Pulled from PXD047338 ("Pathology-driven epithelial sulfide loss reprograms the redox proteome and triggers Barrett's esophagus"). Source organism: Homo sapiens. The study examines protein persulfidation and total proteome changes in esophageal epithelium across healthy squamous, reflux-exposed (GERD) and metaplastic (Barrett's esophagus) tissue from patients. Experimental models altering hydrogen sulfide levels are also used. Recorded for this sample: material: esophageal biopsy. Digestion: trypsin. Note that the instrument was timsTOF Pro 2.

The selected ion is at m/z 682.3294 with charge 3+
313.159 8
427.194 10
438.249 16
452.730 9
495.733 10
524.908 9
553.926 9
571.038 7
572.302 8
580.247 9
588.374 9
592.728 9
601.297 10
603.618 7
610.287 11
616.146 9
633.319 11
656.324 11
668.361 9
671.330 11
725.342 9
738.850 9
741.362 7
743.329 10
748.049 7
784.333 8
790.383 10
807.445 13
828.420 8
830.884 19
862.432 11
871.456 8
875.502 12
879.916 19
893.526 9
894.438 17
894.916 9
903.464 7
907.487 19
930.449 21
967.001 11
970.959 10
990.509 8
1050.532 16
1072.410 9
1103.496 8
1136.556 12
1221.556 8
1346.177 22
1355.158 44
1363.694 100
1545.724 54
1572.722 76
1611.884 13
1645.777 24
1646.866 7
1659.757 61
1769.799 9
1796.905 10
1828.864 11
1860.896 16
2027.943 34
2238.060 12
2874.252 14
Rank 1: NATNVEQSFM(ox)TM(ox)AAEIKK
Probability: 0.90
Modifications: oxidation on M10 and oxidation on M12
Chemical formula: C85H141N23O31S2
Mass error: +2.9 ppm
Bonds covered: 6 of 17
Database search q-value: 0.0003
From protein: Ras-related protein Rab-1A (RAB1A, P62820)
Position in protein: 157-174
Organism: Homo sapiens
Order not shown by the fragments: N1-A2, N4-V5, E6-S8, F9-M10, T11-A13, A14-K18
Annotation:
313.159 8 ?
427.194 10 ?
438.249 16 ?
452.730 9 ?
495.733 10 ?
524.908 9 ?
553.926 9 ?
571.038 7 ?
572.302 8 ?
580.247 9 ?
588.374 9 y_5
592.728 9 ?
601.297 10 y_10++
603.618 7 ?
610.287 11 ?
616.146 9 ?
633.319 11 ?
656.324 11 ?
668.361 9 ?
671.330 11 ?
725.342 9 ?
738.850 9 ?
741.362 7 ?
743.329 10 ?
748.049 7 ?
784.333 8 ?
790.383 10 ?
807.445 13 ?
828.420 8 ?
830.884 19 ?
862.432 11 ?
871.456 8 ?
875.502 12 ?
879.916 19 y_15++
893.526 9 ?
894.438 17 ?
894.916 9 ?
903.464 7 ?
907.487 19 y_8
930.449 21 y_16++
967.001 11 ?
970.959 10 ?
990.509 8 ?
1050.532 16 ?
1072.410 9 ?
1103.496 8 ?
1136.556 12 ?
1221.556 8 ?
1346.177 22 ?
1355.158 44 ?
1363.694 100 ?
1545.724 54 y_13
1572.722 76 ?
1611.884 13 ?
1645.777 24 ?
1646.866 7 ?
1659.757 61 ?
1769.799 9 ?
1796.905 10 ?
1828.864 11 ?
1860.896 16 ?
2027.943 34 ?
2238.060 12 ?
2874.252 14 ?